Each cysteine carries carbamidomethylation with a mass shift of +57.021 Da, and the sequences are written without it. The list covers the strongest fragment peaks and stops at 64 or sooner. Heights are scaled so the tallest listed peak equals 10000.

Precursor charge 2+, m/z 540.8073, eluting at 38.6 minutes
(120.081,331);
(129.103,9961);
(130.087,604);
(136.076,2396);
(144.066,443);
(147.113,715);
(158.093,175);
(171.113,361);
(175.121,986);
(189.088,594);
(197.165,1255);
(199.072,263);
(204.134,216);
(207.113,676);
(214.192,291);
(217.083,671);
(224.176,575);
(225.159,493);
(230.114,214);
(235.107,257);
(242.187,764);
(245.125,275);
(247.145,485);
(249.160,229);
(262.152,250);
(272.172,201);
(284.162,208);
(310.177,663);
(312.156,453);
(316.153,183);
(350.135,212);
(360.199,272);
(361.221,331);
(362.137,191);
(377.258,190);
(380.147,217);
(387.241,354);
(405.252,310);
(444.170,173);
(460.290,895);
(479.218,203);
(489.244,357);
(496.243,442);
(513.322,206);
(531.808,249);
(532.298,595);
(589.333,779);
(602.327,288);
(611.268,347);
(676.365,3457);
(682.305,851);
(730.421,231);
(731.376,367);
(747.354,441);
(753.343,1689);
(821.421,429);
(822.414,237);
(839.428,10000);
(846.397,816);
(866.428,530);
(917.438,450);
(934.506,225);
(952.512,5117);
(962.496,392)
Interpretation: KLYSEVVSR
Assignment confidence: very high, 99%
Also possible: none in contention
PTMs: none
Molecular formula: C48H81N13O15
Monoisotopic mass: 1079.5975 Da
Share of listed intensity explained: 55%
Cleavages seen: 8 of 8
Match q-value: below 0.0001
Precursor neutral mass: 1079.600 Da
Ion assignments: 136.076 = Imm-Y, 158.093 = y1-NH3, 175.121 = y1, 189.088 = int SE-CO, 199.072 = int SE-H2O, 214.192 = a2, 217.083 = int SE, 224.176 = b2-H2O, 225.159 = b2-NH3, 242.187 = b2, 245.125 = y2-NH3, 262.152 = y2, 316.153 = int SEV, 361.221 = y3, 362.137 = int YSE-H2O, 377.258 = a3, 380.147 = int YSE, 387.241 = b3-H2O, 405.252 = b3, 460.290 = y4, 479.218 = int YSEV, 531.808 = parent-H2O++, 532.298 = parent-NH3++, 589.333 = y5, 676.365 = y6, 821.421 = y7-H2O, 839.428 = y7, 934.506 = y8-H2O, 952.512 = y8

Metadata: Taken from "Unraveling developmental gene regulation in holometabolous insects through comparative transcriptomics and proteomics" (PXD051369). The analysed material came from Bombyx mori. Sample conditions: material: whole animal; time: pupa, day 3 post-pupation; stage: pupa. Proteolysis was carried out with trypsin. Fragment spectra were generated by HCD and measured on Orbitrap Exploris 480.